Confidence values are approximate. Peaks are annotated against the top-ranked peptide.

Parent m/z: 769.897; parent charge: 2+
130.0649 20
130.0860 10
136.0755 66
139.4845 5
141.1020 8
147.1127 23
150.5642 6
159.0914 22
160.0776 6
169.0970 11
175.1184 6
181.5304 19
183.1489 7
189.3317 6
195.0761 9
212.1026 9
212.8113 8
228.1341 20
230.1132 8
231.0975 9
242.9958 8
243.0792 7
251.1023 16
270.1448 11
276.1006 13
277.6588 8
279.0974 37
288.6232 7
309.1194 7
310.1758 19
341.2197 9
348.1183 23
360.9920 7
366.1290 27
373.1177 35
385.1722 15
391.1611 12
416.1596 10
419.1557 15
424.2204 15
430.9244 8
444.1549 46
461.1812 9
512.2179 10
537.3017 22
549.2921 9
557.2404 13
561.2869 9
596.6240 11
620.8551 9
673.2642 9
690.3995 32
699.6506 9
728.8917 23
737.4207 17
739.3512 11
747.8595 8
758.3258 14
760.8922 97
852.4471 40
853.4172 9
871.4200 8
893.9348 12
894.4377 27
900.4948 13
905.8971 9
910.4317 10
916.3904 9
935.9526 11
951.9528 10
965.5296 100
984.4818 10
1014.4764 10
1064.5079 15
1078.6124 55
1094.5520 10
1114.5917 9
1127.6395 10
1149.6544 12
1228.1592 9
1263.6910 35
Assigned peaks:
y1-NH3	130.0860
imm. Y	136.0755
y1	147.1127
b2-CH4SO	212.1026
int. IN	228.1341
b2	276.1006
y2	310.1758
b3-NH3	373.1177
y3	424.2204
b4-NH3	444.1549
b4	461.1812
y4	537.3017
b5-NH3	557.2404
y6	737.4207
prec-H2O++	760.8922
y7	852.4471
y8	965.5296
b9-H2O	984.4818
y9	1078.6124
y10	1149.6544
y11	1263.6910
Peptide call: QM(+15.99)NAIIDTVINYK, 99%
PTMs: oxidation on M2 | Bonds covered: 10 of 12 | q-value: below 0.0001 | Protein's organism: Homo sapiens | Neutral mass: 1537.779 Da | Stretches of unproven order: Q1-M2, T8-V9

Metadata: Taxon: Homo sapiens. The proteins underwent trypsin digestion. The fragmentation method was HCD, and the measurements were made on Orbitrap Fusion Lumos.